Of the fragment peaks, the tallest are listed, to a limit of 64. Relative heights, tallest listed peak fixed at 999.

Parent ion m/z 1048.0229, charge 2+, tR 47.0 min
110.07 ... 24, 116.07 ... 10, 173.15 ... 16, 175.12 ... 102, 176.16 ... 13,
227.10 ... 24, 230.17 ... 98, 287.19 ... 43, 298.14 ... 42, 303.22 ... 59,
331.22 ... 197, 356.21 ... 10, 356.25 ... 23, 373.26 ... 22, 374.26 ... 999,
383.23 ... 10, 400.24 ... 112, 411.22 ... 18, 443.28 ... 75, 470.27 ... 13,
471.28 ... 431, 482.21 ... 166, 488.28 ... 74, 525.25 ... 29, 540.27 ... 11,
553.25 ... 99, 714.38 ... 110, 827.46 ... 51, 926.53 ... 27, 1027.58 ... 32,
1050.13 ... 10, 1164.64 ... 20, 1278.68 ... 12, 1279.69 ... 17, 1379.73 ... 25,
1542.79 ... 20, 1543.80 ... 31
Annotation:
  175.12 y1
  488.28 y4
  714.38 y6
  827.46 y7
  926.53 y8
  1027.58 y9
  1164.64 y10
  1278.68 y11
  1379.73 y12
  1542.79 y13
  331.22 b1
  482.21 b2
  553.25 b3
  470.27 y4-H2O
  303.22 a1
  525.25 a3
  298.14 internal-PEA
  411.22 internal-LPEA
  540.27 internal-PEALE
  110.07 imm. H
  230.17 whole tag
  1279.69 y11 iso1
  1543.80 y13 iso1
Hits:
1. (+229.16)-TC(+47.98)AYTNHTVLPEALER - 90%
Precursor mass error: +2.8 ppm; Intensity explained: 42%; Cleavages seen: 12 of 15; Neutral mass: 2094.031 Da

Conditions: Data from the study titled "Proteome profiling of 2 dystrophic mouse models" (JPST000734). Organism: Mus musculus. Sample conditions: strain: C57BL/6 background; material: tibialis anterior muscle; health: mixed: healthy and Duchenne muscular dystrophy models; time: 16 weeks of age; multiplexed genotypes: wild type, mdx, mdx52 (3 mice each); fraction: IEF fraction 55. The digest was prepared with trypsin. For these measurements the instrument was Q Exactive and fragmentation was done by HCD.